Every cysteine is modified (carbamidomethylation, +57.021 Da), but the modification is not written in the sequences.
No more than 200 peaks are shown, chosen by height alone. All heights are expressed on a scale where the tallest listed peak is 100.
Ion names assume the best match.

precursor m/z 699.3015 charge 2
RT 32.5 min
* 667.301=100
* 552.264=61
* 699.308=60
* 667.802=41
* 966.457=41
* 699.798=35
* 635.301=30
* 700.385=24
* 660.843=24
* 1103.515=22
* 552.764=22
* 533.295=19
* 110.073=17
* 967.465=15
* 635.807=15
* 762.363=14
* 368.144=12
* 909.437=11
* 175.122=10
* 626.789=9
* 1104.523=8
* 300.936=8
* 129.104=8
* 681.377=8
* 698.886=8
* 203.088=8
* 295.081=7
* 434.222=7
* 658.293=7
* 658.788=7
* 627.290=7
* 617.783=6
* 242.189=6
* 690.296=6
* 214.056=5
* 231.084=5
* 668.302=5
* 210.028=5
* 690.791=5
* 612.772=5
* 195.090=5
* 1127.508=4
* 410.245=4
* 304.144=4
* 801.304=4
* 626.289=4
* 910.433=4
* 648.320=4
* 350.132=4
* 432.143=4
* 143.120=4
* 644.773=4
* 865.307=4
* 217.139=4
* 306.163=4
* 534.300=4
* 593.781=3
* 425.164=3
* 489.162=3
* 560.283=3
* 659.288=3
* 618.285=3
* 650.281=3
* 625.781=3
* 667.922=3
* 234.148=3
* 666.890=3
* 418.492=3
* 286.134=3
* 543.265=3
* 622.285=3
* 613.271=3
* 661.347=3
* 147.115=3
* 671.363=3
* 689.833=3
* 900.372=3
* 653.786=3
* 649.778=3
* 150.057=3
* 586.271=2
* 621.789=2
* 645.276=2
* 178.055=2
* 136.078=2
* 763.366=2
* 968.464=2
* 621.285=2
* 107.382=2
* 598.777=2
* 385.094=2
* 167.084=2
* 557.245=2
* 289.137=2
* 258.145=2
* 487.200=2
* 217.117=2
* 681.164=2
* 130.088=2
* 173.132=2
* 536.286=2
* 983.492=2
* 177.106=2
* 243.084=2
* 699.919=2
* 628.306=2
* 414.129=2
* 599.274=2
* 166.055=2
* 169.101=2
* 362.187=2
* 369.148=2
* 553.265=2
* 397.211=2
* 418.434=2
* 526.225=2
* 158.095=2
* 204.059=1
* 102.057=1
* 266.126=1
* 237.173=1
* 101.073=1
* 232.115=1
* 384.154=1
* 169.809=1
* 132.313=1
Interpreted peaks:
mz,ion
175.12,y1 +R
306.16,y2 +M
434.22,y3 +Q
533.30,y4 +V
648.32,y5 +D
762.36,y6 +N
909.44,y7 +F
966.46,y8 +G
1103.52,y9 +H
552.26,y9^2+
625.78,y10^2+ +M(ox)
295.08,b2 +M(ox)M(ox)
432.14,b3 +H
489.16,b4 +G
865.31,b7 +FND
158.10,y1-NH3
289.14,y2-NH3
593.78,y10-CH4SO^2+
231.08,b2-CH4SO
368.14,b3-CH4SO
414.13,b3-H2O
425.16,b4-CH4SO
801.30,b7-CH4SO
900.37,b8-CH4SO
667.30,p-CH4SO^2+
690.30,p-H2O^2+
101.07,immonium Q
110.07,immonium H
369.15,b3-CH4SO 13C
534.30,y4 13C
552.76,y9^2+ 13C
553.27,y9^2+ 13C2
667.80,p-CH4SO^2+ 13C
668.30,p-CH4SO^2+ 13C2
763.37,y6 13C
910.43,y7 13C
967.47,y8 13C
968.46,y8 13C2
1104.52,y9 13C
Best candidate: M(ox)M(ox)HGFNDVQMR 0.99
PTMs: oxidation on M1 and oxidation on M2; Theoretical neutral mass: 1396.5686 Da; Explained intensity: 52%; Bonds covered: 10 of 10; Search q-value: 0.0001; Protein match: Component of an iron-sulfur oxidase (lutB, A0A1D2KNF7); Neutral mass: 1396.588 Da; Stretches of unproven order: none

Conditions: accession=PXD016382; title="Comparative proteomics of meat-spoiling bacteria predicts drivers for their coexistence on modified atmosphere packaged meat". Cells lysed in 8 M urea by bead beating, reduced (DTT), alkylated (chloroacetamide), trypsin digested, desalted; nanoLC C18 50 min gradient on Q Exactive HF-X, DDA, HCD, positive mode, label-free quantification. Sample conditions: material: bacterial cells; medium: meat simulation medium; time: exponential growth phase. The digesting enzyme was trypsin. The spectra come from Q Exactive HF-X, and fragmentation was by HCD.